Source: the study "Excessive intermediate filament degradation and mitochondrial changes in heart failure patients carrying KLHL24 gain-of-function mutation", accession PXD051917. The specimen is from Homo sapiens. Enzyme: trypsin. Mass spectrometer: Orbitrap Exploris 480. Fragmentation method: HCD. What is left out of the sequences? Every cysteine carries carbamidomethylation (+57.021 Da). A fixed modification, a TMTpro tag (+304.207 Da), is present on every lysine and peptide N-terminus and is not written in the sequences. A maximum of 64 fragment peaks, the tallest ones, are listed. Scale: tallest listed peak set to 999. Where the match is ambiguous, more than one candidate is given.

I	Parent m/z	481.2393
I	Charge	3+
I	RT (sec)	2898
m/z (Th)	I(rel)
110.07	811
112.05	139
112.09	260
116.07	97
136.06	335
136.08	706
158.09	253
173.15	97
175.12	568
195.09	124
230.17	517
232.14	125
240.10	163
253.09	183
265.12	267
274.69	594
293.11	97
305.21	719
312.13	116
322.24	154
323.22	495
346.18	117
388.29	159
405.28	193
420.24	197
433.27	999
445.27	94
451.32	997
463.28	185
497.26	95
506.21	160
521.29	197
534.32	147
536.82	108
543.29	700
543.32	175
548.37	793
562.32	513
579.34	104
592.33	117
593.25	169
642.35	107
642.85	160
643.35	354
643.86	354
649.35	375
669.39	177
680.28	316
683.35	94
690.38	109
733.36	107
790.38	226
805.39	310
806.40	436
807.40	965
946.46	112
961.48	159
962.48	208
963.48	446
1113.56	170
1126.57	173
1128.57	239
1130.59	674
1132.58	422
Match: GTEGLSSCGNR
Estimated confidence: strong
Molecular formula: C50[13C]7H97N17[15N]2O22S
Matched intensity: 17%
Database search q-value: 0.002
Protein match: A-kinase anchor protein 13 (AKAP13, Q12802)
Position in protein: 411-421
Observed mass: 1440.696 Da
Order taken from the database: G1-T2, G9-N10
Marked peaks: 175.12 y1, 346.18 y3, 506.21 y4, 593.25 y5, 680.28 y6, 463.28 b2, 592.33 b3, 649.35 b4, 158.09 y1-17, 445.27 b2-18, 112.09 immonium R-17, 305.21 whole tag